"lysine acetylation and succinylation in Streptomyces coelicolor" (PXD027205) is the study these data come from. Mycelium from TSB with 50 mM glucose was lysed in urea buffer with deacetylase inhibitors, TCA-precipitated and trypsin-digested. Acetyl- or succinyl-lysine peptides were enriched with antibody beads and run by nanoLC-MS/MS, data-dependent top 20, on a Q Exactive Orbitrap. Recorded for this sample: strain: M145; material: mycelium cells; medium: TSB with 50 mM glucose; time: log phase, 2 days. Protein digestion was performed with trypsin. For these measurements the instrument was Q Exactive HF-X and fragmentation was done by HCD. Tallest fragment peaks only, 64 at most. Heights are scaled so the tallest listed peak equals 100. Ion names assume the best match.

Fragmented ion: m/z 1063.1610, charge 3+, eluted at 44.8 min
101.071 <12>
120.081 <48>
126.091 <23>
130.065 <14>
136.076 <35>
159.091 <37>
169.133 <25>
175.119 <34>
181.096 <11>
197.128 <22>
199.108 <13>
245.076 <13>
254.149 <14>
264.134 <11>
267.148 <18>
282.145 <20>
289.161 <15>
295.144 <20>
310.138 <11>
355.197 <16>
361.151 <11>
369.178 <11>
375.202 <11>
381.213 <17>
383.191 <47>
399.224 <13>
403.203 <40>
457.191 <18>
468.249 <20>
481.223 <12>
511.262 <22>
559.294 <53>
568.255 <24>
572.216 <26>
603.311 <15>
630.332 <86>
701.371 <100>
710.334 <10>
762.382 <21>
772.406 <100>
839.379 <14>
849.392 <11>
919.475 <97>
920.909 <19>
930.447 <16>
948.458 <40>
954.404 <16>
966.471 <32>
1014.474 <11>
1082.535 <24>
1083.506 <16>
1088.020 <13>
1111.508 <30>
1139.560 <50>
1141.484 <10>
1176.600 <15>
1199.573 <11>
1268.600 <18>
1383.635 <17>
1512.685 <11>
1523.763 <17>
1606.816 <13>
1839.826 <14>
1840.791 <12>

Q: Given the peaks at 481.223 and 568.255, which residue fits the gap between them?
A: The separation is 87.032, consistent with serine (S) at residue mass 87.032.

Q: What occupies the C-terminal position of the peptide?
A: That is arginine (R).

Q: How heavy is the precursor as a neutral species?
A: 3186.461 Da, found by subtracting 1.00728 from the m/z and multiplying the difference by 3.

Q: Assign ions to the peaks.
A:
| m/z | ion |
|---|---|
| 120.081 | imm(F) |
| 136.076 | imm(Y) |
| 159.091 | imm(W) |
| 169.133 | int. VP-CO |
| 175.119 | y1+ |
| 181.096 | int. PT-H2O |
| 197.128 | int. VP |
| 199.108 | int. PT |
| 245.076 | int. ED |
| 254.149 | int. PVG |
| 267.148 | a2+ |
| 289.161 | y2+ |
| 295.144 | b2+ |
| 383.191 | int. PVGE |
| 399.224 | int. PTTV |
| 403.203 | y3+ |
| 457.191 | int. EPTE |
| 481.223 | b3+ |
| 559.294 | y4+ |
| 568.255 | b4+ |
| 572.216 | int. PTEED |
| 630.332 | y5+ |
| 701.371 | y6+ |
| 772.406 | y7+ |
| 849.392 | b7-H2O+ |
| 919.475 | y8+ |
| 948.458 | b8-H2O+ |
| 966.471 | b8+ |
| 1082.535 | y9+ |
| 1111.508 | y20++ |
| 1139.560 | y10+ |
| 1268.600 | y11+ |
| 1383.635 | y12+ |
| 1839.826 | y16+ |

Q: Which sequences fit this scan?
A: FFWSPTTVPVGEPTEEDEGYFAAAK(+27.99)NNR
Est. probability: 90%
Other candidates: -

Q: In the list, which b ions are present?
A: b2, b3, b4 and b8.

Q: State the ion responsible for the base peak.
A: Ion y7+ is the peak at m/z 772.406: the last 7 residues (AAAKNNR), charge 1+.

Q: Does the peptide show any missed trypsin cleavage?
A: No missed sites.

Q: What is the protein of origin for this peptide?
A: Exopolysaccharide phosphotransferase SCO2592 (SCO2592, Q9L1I4), residues 778 to 805.